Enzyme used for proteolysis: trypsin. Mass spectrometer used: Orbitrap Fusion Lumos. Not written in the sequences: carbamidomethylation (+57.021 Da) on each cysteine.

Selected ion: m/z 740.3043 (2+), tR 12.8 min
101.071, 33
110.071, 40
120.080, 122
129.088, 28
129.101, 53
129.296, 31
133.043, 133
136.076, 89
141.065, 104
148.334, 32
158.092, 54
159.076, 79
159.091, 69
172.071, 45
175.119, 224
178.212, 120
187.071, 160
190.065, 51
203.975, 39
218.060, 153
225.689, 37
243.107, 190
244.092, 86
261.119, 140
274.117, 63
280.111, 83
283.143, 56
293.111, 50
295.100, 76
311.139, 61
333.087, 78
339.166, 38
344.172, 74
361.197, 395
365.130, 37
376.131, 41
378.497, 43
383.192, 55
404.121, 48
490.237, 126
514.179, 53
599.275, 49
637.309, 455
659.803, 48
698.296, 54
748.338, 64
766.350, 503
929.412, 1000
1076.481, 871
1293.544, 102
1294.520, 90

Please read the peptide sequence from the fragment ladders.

Since the precursor at m/z 740.3043 has charge 2+, its neutral mass is 1478.594 Da.

With water plus a proton (19.018) as the starting point, the y ladder from the C-terminus reads:
y1 175.119: +156.101 = R
y2 361.197: +186.078 = W
y3 490.237: +129.040 = E
y4 637.309: +147.072 = F
y5 766.350: +129.041 = E
y6 929.412: +163.062 = Y
y7 1076.481: +147.069 = F
What is left from the last y ion to MH+: 403.12 = a gap, not read here

Take a proton (1.007) as the start and read the b series from the N-terminus:
b(n) 187.071: +186.064 = a gap (could be W, or A + D, or E + G, in either order)
b(n) 244.092: +57.021 = G
b(n) 404.121: +160.029 = C(+57.02)

Partial sequence: [186.064 Da]GCFYEFEWR.

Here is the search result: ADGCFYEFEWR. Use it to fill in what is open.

The gap of 186.064 is AD, calculated 186.064.
The whole peptide comes to 1478.593 Da, against 1478.594 measured.

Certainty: near certain
Labelled peaks: 175.119 is y1 | 361.197 is y2 | 490.237 is y3 | 637.309 is y4 | 766.350 is y5 | 929.412 is y6 | 1076.481 is y7 | 187.071 is b2 | 244.092 is b3 | 404.121 is b4 | 158.092 is y1-NH3 | 344.172 is y2-NH3 | 748.338 is y5-H2O | 159.076 is a2 | 190.065 is internal GC-CO | 218.060 is internal GC | 283.143 is internal FY-CO | 293.111 is internal YE | 311.139 is internal FY | 333.087 is internal DGC | 365.130 is internal GCF | 120.080 is imm(F) | 133.043 is imm(C(cam)) | 136.076 is imm(Y) | 159.091 is imm(W)